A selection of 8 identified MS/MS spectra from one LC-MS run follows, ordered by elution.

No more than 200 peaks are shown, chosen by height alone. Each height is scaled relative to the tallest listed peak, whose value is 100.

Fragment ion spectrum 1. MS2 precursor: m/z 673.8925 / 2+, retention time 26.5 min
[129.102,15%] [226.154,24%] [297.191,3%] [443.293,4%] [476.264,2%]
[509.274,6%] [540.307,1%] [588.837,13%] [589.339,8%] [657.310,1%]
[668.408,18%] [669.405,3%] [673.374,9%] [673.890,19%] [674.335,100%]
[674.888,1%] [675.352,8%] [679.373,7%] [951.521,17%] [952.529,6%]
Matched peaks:
443.293 → y4
668.408 → y6 +PQ
951.521 → y9 +PAD
476.264 → y9 2+
540.307 → y10 2+ +K
588.837 → y11 2+ +P
679.373 → b7
129.102 → y1-H2O
673.890 → prec 2+
226.154 → PK internal
297.191 → APK internal
589.339 → y11 2+ isotope
669.405 → y6 isotope
952.529 → y9 isotope
Interpretation: VAPKPADPQPAKK
Est. probability: 0.90
Other possibilities: none in contention
Precursor error: -1.0 ppm; Backbone bonds with an ion: 5 of 12; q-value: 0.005

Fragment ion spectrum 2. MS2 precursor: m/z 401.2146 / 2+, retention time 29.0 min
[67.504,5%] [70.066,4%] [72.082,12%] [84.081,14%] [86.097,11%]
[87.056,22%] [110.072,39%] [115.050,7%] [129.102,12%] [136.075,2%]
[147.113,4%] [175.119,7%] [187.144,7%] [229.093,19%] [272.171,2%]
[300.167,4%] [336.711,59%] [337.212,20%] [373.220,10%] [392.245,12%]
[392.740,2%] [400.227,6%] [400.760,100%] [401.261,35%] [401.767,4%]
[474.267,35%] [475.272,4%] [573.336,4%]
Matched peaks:
175.119 → y1 +R
272.171 → y2 +P
373.220 → y3 +T
474.267 → y4 +T
573.336 → y5 +V
115.050 → b2 +GG
229.093 → b3 +N
87.056 → a2
70.066 → imm P
72.082 → imm V
475.272 → y4 isotope
Interpretation: GGNVTTPR
Est. probability: 0.99
Other possibilities: none in contention
Precursor error: +0.7 ppm; Backbone bonds with an ion: 6 of 7; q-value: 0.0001; Protein's organism: Pseudomonas putida

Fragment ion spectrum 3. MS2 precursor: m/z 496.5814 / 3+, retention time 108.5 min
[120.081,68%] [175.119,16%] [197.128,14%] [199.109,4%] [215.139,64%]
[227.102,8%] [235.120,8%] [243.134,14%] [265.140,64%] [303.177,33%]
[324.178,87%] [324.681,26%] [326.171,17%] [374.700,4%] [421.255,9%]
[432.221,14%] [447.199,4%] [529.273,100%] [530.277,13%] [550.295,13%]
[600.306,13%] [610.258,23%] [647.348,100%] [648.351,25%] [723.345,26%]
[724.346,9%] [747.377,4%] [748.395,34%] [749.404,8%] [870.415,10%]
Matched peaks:
175.119 → y1 +R
303.177 → y2 +Q
432.221 → y3 +E
529.273 → y4 +P
265.140 → y4 2+
600.306 → y5 +A
747.377 → y6 +F
447.199 → b4-H2O
610.258 → b5-H2O
723.345 → b6-H2O
870.415 → b7-H2O
199.109 → TP internal
227.102 → PE internal
235.120 → PH internal
120.081 → imm F
530.277 → y4 isotope
724.346 → b6-H2O isotope
Interpretation: ETPHYIFAPEQR
Est. probability: 0.99
Other possibilities: none in contention
Precursor error: +1.3 ppm; Backbone bonds with an ion: 6 of 11; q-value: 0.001; Protein's organism: Pseudomonas putida
Apparently also in the isolation window: EITPEFVR/2 at m/z 495.77, with b2 243.134, y3 421.255, y4 550.295, y5 647.348, y6 748.395

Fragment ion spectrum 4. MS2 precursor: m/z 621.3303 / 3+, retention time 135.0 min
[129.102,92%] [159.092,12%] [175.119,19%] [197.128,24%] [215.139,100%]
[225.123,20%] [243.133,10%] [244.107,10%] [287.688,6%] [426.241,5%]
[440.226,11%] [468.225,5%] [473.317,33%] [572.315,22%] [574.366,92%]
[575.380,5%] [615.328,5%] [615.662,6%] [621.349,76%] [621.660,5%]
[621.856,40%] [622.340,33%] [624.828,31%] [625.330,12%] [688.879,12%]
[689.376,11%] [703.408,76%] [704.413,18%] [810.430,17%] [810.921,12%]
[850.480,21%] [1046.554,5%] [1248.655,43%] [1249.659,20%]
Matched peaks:
473.317 → y4
574.366 → y5 +T
287.688 → y5 2+
703.408 → y6 +E
850.480 → y7 +F
1248.655 → y11
624.828 → y11 2+
688.879 → y12 2+ +K
810.430 → y14 2+ +GW
243.133 → b2 +EL
129.102 → y1-H2O
225.123 → b2-H2O
468.225 → b4-H2O
215.139 → a2
615.328 → prec-H2O 3+
244.107 → GW internal
159.092 → imm W
615.662 → prec-H2O 3+ isotope
625.330 → y11 2+ isotope
689.376 → y12 2+ isotope
704.413 → y6 isotope
1249.659 → y11 isotope
Interpretation: ELGWKPAETFETGIRK
Est. probability: 0.90
Other possibilities: none in contention
Precursor error: -2.3 ppm; Backbone bonds with an ion: 7 of 15; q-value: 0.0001; Protein's organism: Pseudomonas putida

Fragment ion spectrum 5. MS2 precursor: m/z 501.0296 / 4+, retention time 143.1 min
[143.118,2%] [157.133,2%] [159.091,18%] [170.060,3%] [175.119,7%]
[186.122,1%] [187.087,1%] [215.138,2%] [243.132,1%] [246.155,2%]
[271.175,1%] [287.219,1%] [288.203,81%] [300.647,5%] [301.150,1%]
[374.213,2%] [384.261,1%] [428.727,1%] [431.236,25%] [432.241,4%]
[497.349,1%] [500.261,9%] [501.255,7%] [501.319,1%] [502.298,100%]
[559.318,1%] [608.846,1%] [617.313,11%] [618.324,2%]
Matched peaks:
175.119 → y1 +R
246.155 → y2 +A
374.213 → y3 +Q
431.236 → y4 +G
617.313 → y5 +W
384.261 → b4
497.349 → b5 +I
559.318 → b10 2+
608.846 → b11 2+ +V
300.647 → y5-NH3 2+
157.133 → a2
215.138 → IE-CO internal
243.132 → IE internal
159.091 → imm W
301.150 → y5-NH3 2+ isotope
432.241 → y4 isotope
Interpretation: ALKAIEDTKFVPAWGQAR
Est. probability: 0.90
Other possibilities: none in contention
Precursor error: +2.5 ppm; Backbone bonds with an ion: 9 of 17; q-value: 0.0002; Protein's organism: Pseudomonas putida

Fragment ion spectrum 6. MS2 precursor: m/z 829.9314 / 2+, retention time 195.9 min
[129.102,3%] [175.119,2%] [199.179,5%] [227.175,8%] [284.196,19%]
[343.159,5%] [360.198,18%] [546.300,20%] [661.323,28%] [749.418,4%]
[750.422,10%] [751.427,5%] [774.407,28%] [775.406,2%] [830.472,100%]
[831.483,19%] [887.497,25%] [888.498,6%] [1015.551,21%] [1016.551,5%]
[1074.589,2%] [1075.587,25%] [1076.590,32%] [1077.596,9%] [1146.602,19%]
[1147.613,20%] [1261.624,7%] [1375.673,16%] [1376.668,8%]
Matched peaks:
175.119 → y1 +R
360.198 → y3 +GQ
546.300 → y5 +SV
661.323 → y6 +D
774.407 → y7 +I
887.497 → y8 +L
1015.551 → y9 +Q
1146.602 → y10 +M
1261.624 → y11 +D
1375.673 → y12 +N
284.196 → b3 +GLI
199.179 → LI-CO internal
227.175 → LI internal
343.159 → IND internal
775.406 → y7 isotope
888.498 → y8 isotope
1016.551 → y9 isotope
1147.613 → y10 isotope
1376.668 → y12 isotope
Interpretation: GLINDMQLIDSVGQR
Est. probability: 0.99
Other possibilities: none in contention
Precursor error: +1.5 ppm; Backbone bonds with an ion: 10 of 14; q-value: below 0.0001; Protein's organism: Pseudomonas putida

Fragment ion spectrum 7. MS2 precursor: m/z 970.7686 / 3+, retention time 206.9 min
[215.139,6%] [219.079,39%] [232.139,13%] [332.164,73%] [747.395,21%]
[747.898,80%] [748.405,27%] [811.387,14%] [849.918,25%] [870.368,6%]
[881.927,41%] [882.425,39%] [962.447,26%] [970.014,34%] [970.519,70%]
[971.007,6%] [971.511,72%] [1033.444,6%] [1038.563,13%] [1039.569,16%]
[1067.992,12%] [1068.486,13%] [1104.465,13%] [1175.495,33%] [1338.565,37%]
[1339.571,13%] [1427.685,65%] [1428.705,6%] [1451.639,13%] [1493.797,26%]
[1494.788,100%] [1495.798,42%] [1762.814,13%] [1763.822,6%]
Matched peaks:
870.368 → y7
1033.444 → y8 +Y
1104.465 → y9 +A
1175.495 → y10 +A
1338.565 → y11 +Y
1451.639 → y12 +L
1762.814 → y15 +PLT
881.927 → y15 2+
1067.992 → y19 2+
215.139 → a2
882.425 → y15 2+ isotope
1068.486 → y19 2+ isotope
1339.571 → y11 isotope
1763.822 → y15 isotope
Interpretation: ELWTDMGEGEPLTLYAAYNEHDEAR
Est. probability: 0.90
Other possibilities: none in contention
Precursor error: +0.9 ppm; Backbone bonds with an ion: 8 of 24; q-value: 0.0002; Protein's organism: Pseudomonas putida

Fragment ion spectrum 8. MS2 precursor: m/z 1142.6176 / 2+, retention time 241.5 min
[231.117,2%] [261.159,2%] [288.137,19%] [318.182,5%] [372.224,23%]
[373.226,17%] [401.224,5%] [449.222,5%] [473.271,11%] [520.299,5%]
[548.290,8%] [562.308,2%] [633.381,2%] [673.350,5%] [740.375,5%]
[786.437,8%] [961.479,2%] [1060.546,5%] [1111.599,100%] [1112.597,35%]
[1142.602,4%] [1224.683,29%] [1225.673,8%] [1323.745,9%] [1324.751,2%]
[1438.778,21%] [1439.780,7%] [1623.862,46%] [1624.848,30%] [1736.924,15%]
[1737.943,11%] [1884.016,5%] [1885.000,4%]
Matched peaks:
372.224 → y3 +PQK
473.271 → y4 +T
673.350 → y6 +AE
786.437 → y7 +L
1111.599 → y10 +PID
1224.683 → y11 +I
1323.745 → y12 +V
1438.778 → y13 +D
1623.862 → y15 +GQ
1736.924 → y16 +L
1884.016 → y17 +F
231.117 → b2 +VM
288.137 → b3 +G
401.224 → b4 +I
548.290 → b5 +F
961.479 → b9
1060.546 → b10 +V
373.226 → a4
520.299 → a5
261.159 → IF internal
318.182 → GIF internal
449.222 → MGIF internal
1112.597 → y10 isotope
1324.751 → y12 isotope
1439.780 → y13 isotope
Interpretation: VMGIFLGQDVIPIDLAETPQK
Est. probability: 0.99
Other possibilities: none in contention
Precursor error: +1.0 ppm; Backbone bonds with an ion: 13 of 20; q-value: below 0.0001; Protein's organism: Pseudomonas putida

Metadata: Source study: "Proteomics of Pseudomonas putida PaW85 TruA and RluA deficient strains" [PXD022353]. Source species: Pseudomonas putida KT2440. Conditions of this sample: strain: PaW85 (KT2440 isogenic); material: whole cells; genotype: rluA deletion; medium: M9 glucose + casamino acids; time: mid-log phase. Enzyme: trypsin. Run on LTQ Orbitrap XL.